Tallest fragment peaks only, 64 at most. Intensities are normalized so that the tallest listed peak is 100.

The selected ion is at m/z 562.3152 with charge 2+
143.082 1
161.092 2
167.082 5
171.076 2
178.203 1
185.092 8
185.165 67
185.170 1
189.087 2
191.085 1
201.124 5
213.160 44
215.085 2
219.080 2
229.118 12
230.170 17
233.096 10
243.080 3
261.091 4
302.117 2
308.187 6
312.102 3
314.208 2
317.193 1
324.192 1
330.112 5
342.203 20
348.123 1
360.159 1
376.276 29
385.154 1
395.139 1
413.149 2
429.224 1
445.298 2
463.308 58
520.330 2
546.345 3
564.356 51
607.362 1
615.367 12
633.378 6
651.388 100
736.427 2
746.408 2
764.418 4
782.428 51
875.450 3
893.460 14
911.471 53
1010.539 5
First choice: IVEMSTSK(+229.16), near certain
Modifications: a TMT 6/10/11-plex tag on K8
Bond coverage: 7 of 7
Precursor neutral mass: 1122.616 Da
Order taken from the database: none
Peak identities: [(376.28, "y1"), (463.31, "y2"), (564.36, "y3"), (651.39, "y4"), (782.43, "y5"), (911.47, "y6"), (1010.54, "y7"), (213.16, "b2"), (342.20, "b3"), (445.30, "y2-H2O"), (546.35, "y3-H2O"), (633.38, "y4-H2O"), (317.19, "y4-H2O(2+)"), (764.42, "y5-H2O"), (893.46, "y6-H2O"), (324.19, "b3-H2O"), (185.17, "a2"), (314.21, "a3"), (161.09, "internal-ST-CO"), (171.08, "internal-ST-H2O"), (189.09, "internal-ST"), (191.09, "internal-MS-CO"), (201.12, "internal-VE-CO"), (219.08, "internal-MS"), (229.12, "internal-VE"), (233.10, "internal-EM-CO"), (243.08, "internal-EM-H2O"), (261.09, "internal-EM"), (330.11, "internal-EMS-H2O"), (348.12, "internal-EMS"), (360.16, "internal-VEM"), (230.17, "intact tag")]

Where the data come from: The specimen is from Mus musculus. Recorded for this sample: run type: fraction series; material: liver; genotype: Hlcs floxed; time: 24 h fasted; tmt mix: eGFP-injected control and iCre-injected Hlcs liver knockout; fraction: 15. The digestion used trypsin. Spectra were recorded on Orbitrap Fusion Lumos using HCD fragmentation.